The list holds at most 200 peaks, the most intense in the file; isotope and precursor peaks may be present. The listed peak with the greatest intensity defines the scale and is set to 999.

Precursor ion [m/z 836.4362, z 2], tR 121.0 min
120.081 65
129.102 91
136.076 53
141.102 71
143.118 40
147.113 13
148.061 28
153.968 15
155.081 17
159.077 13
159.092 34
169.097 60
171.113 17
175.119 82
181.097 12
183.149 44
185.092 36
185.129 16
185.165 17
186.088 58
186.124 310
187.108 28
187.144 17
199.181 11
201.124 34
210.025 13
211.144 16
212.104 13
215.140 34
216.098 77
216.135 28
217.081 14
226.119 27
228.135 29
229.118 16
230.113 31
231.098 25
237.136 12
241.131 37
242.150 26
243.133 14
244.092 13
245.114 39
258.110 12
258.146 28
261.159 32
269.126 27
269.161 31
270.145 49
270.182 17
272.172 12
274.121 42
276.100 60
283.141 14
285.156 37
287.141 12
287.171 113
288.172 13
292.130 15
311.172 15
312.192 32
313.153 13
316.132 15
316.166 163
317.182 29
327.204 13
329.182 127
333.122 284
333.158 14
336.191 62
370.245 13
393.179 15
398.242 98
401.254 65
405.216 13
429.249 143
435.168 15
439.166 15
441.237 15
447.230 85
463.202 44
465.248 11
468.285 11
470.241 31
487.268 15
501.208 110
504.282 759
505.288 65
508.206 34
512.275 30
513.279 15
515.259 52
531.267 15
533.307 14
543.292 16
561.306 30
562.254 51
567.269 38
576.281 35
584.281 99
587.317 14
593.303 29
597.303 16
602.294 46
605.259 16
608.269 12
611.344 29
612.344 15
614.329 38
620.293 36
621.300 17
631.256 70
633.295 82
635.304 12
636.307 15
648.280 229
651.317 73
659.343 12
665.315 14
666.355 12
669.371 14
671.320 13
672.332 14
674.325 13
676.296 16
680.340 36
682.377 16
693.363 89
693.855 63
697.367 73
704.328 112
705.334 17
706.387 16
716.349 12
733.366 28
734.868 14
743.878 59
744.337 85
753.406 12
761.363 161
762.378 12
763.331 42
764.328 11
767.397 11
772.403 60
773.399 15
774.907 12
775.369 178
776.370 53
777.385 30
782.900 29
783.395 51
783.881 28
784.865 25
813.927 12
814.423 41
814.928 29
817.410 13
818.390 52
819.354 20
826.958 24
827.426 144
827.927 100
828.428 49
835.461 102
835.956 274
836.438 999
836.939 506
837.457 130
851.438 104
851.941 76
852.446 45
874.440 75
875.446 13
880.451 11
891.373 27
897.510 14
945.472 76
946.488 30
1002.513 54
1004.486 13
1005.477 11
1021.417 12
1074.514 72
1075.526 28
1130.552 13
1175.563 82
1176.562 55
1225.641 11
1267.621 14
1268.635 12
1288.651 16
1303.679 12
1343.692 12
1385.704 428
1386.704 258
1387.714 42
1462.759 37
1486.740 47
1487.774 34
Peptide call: [Carbamidomethyl]-KTPLTEAVAAADSQGR, possible or K[Carbamidomethyl]TPLTEAVAAADSQGR, possible
These differ only in where the modification sits.
Fragment ions (first sequence):
* 175.119 = y(1)
* 186.124 = b(1)
* 242.150 = internal AVA
* 258.110 = internal AAD
* 269.161 = b(2)-H2O
* 270.145 = b(2)-NH3
* 287.171 = b(2)
* 288.172 = b(2) iso1
* 312.192 = internal TPL
* 441.237 = internal PLTE
* 447.230 = y(4)
* 562.254 = y(5)
* 633.295 = y(6)
* 704.328 = y(7)
* 705.334 = y(7) iso1
* 734.868 = y(15)-H2O++
* 743.878 = y(15)++
* 775.369 = y(8)
* 776.370 = y(8) iso1
* 827.426 = parent-H2O++
* 827.927 = parent-H2O++ iso1
* 828.428 = parent-H2O++ iso2
* 836.438 = parent++
* 836.939 = parent++ iso1
* 874.440 = y(9)
* 875.446 = y(9) iso1
* 897.510 = b(8)
* 945.472 = y(10)
* 1074.514 = y(11)
* 1075.526 = y(11) iso1
* 1175.563 = y(12)
* 1176.562 = y(12) iso1
* 1225.641 = b(12)
* 1288.651 = y(13)
* 1385.704 = y(14)
* 1386.704 = y(14) iso1
* 1387.714 = y(14) iso2
* 1486.740 = y(15)

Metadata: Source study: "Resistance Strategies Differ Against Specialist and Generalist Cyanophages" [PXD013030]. Experimental condition: organism: Synechococcus; treatment: cyanophage infection. Proteins were digested with trypsin. Mass spectrometer Q Exactive, fragmentation HCD.